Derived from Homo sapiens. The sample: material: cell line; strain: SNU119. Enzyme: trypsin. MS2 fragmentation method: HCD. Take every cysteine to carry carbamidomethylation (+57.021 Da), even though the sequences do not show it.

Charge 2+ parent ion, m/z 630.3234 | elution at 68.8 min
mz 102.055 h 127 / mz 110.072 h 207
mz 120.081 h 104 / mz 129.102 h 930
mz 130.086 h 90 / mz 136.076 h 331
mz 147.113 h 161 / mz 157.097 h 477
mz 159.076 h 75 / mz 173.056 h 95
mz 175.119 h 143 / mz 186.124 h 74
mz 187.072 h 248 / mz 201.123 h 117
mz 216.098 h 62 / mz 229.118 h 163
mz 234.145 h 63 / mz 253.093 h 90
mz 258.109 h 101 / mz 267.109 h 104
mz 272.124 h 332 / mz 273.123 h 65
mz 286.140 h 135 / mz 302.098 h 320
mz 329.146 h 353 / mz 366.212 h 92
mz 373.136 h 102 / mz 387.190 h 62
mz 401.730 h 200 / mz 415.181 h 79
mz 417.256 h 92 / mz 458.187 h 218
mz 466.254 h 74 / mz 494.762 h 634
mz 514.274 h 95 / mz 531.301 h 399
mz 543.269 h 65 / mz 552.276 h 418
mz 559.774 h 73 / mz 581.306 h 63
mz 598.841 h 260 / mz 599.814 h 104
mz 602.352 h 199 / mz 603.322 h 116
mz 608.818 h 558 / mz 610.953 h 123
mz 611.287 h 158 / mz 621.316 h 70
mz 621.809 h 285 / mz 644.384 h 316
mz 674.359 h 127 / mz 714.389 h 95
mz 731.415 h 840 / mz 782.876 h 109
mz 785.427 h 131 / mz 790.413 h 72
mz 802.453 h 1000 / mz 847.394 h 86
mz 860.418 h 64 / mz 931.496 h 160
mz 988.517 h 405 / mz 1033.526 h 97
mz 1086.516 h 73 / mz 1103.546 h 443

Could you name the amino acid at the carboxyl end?
Lysine, symbol K.

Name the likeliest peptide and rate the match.
(+43.01)-LDGEASINNRK (confidence 0.99)

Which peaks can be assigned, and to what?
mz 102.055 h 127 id E immonium / mz 110.072 h 207 id none
mz 120.081 h 104 id none / mz 129.102 h 930 id a1
mz 130.086 h 90 id y1-NH3 / mz 136.076 h 331 id none
mz 147.113 h 161 id y1 / mz 157.097 h 477 id b1
mz 159.076 h 75 id internal-AS / mz 173.056 h 95 id internal-DG
mz 175.119 h 143 id none / mz 186.124 h 74 id none
mz 187.072 h 248 id internal-GE / mz 201.123 h 117 id internal-SI
mz 216.098 h 62 id none / mz 229.118 h 163 id none
mz 234.145 h 63 id none / mz 253.093 h 90 id none
mz 258.109 h 101 id internal-GEA / mz 267.109 h 104 id none
mz 272.124 h 332 id b2 / mz 273.123 h 65 id none
mz 286.140 h 135 id none / mz 302.098 h 320 id internal-DGE
mz 329.146 h 353 id b3 / mz 366.212 h 92 id y6^2+
mz 373.136 h 102 id internal-DGEA / mz 387.190 h 62 id none
mz 401.730 h 200 id y7^2+ / mz 415.181 h 79 id none
mz 417.256 h 92 id y3 / mz 458.187 h 218 id b4
mz 466.254 h 74 id y8^2+ / mz 494.762 h 634 id y9^2+
mz 514.274 h 95 id y4-NH3 / mz 531.301 h 399 id y4
mz 543.269 h 65 id y10-H2O^2+ / mz 552.276 h 418 id y10^2+
mz 559.774 h 73 id none / mz 581.306 h 63 id none
mz 598.841 h 260 id none / mz 599.814 h 104 id none
mz 602.352 h 199 id none / mz 603.322 h 116 id none
mz 608.818 h 558 id none / mz 610.953 h 123 id none
mz 611.287 h 158 id none / mz 621.316 h 70 id prec-H2O^2+
mz 621.809 h 285 id prec-NH3^2+ / mz 644.384 h 316 id y5
mz 674.359 h 127 id none / mz 714.389 h 95 id y6-NH3
mz 731.415 h 840 id y6 / mz 782.876 h 109 id none
mz 785.427 h 131 id y7-NH3 / mz 790.413 h 72 id none
mz 802.453 h 1000 id y7 / mz 847.394 h 86 id none
mz 860.418 h 64 id none / mz 931.496 h 160 id y8
mz 988.517 h 405 id y9 / mz 1033.526 h 97 id none
mz 1086.516 h 73 id y10-NH3 / mz 1103.546 h 443 id y10

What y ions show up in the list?
y1, y3, y4, y5, y6, y7, y8, y9 and y10.

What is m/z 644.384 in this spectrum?
m/z 644.384 is identified as y5, representing the last 5 residues (INNRK), charge 1+.